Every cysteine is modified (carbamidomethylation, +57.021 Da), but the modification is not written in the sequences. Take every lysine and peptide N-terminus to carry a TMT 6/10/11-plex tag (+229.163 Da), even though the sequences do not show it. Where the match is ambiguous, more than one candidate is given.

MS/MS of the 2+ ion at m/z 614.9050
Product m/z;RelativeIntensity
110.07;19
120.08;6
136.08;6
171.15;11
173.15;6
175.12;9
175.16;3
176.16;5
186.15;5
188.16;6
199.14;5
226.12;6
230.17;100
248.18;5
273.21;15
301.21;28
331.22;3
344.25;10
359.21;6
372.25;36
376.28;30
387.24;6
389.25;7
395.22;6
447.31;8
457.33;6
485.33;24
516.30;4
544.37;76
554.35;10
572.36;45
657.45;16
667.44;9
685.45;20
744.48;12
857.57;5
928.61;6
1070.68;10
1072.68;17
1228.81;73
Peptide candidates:
  AALSLPAK | almost certain, 99%
Mods: only the fixed ones; Error: -0.2 ppm; Explained intensity: 78%; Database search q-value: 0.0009
Interpreted peaks: y1 +K at 376.28, y2 +A at 447.31, y3 +P at 544.37, y4 +L at 657.45, y5 +S at 744.48, y6 +L at 857.57, y7 +A at 928.61, b1 +A at 301.21, b2 +A at 372.25, b3 +L at 485.33, b4 +S at 572.36, b5 +L at 685.45, b4-H2O at 554.35, b5-H2O at 667.44, a1 at 273.21, a2 at 344.25, a3 at 457.33, parent at 1228.81, tag ion at 230.17

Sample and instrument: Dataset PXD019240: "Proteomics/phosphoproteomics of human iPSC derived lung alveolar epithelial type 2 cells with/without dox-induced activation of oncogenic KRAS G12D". The specimen is from Homo sapiens. Recorded for this sample: strain: iPSC line with NKX2-1 GFP and SFTPC tdTomato reporters; material: iPSC-derived alveolar epithelial type 2 cells; genotype: doxycycline-inducible KRAS G12D in AAVS1; extract: whole proteome; tmt mix: doxycycline vs vehicle. The protease used was trypsin. The spectra were recorded on Q Exactive HF-X. Fragments with a clear isotope pattern were recalculated as singly charged ions.